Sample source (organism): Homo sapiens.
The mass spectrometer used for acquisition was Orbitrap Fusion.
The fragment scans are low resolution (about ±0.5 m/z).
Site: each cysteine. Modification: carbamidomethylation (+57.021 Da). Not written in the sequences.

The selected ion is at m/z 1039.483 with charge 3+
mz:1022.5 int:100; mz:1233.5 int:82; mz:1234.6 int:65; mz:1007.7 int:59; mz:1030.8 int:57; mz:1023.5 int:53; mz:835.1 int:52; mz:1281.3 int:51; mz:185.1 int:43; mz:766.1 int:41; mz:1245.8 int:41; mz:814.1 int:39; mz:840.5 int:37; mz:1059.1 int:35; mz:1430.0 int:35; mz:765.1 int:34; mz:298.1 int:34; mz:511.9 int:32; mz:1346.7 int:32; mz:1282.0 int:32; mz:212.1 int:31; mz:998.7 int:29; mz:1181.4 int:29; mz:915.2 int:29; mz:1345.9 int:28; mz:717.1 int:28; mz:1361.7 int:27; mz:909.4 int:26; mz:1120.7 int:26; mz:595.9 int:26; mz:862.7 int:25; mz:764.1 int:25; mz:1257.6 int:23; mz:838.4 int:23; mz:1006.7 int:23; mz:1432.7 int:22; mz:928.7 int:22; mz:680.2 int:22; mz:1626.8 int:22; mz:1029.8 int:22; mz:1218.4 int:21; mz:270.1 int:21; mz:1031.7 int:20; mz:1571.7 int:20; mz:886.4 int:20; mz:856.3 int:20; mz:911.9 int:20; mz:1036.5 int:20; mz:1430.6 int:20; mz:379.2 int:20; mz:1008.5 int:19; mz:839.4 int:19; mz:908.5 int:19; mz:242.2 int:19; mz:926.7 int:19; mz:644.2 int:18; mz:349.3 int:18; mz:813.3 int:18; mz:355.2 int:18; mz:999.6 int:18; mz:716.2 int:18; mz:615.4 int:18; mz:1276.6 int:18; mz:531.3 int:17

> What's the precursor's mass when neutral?
The expression (m/z − 1.00728) × 3 evaluates to 3115.427 Da.

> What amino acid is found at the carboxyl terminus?
Arginine, written R.

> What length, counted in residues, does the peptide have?
30 residues in total.

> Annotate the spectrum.
y1 +R(+10) (185.1), y6 (680.2), y8 +AS (838.4), y10 +PS (1022.5), y10++ (511.9), y12 +PN (1233.5), y14 +GA (1361.7), y16 +PL (1571.7), y17++ +P (835.1), y19++ +PG (911.9), y21++ +R(+10)Q (1059.1), y23++ +ED (1181.4), y24++ +E (1245.8), y25++ +A (1281.3), y26++ +E (1345.9), y28++ +PA (1430.0), y9-NH3 (908.5), b11-H2O (1276.6), b13-H2O (1430.6), y10 M+1 (1023.5), y12 M+1 (1234.6)

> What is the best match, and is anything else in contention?
EEPAEAEEDR(+10)QPGPPLGAPNPSASGPPEDR(+10)
ID confidence: high

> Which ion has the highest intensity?
What appears at m/z 1022.5 is y10, namely the last 10 residues (PSASGPPEDR), charge 1+.

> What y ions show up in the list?
y1, y6, y8, y10, y12, y14, y16, y17, y19, y21, y23, y24, y25, y26 and y28.

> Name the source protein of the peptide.
Forkhead box protein P4 (FOXP4, Q8IVH2), residues 639 to 668.